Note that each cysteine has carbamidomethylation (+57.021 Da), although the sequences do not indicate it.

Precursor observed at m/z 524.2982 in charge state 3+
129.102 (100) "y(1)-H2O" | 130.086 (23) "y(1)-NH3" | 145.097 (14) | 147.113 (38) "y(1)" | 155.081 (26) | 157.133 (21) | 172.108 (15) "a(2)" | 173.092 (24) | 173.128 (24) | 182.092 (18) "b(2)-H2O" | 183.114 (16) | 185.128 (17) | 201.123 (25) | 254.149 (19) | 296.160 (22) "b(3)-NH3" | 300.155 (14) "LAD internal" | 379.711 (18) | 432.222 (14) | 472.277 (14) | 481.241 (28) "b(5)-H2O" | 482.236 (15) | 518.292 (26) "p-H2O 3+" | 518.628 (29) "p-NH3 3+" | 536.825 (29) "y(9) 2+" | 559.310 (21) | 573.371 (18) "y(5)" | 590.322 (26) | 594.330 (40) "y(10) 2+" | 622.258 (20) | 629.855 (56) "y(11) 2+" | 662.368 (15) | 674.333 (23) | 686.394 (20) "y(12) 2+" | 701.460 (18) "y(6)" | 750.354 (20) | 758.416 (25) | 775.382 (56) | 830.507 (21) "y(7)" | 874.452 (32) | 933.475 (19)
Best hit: QALADLEEKGQIKK - confident, 99%
Elemental formula: C68H119N19O23 | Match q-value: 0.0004 | From protein: 40S ribosomal protein S25 (ASPBRDRAFT_39634, A0A1L9US89) | Organism: Aspergillus brasiliensis | Measured neutral mass: 1569.873 Da
Likely co-fragmented peptide: ATVTDSPLDK, 2+, precursor 523.77. Ions: b(2) = 173.092 | y(4) = 472.277 | y(5) = 559.310 | y(6) = 674.333 | y(7) = 775.382 | y(8) = 874.452

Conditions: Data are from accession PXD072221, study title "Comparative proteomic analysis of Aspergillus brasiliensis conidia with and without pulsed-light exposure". The origin of the sample is Aspergillus brasiliensis CBS 101740. Digestion: trypsin. MS instrument: Q Exactive HF.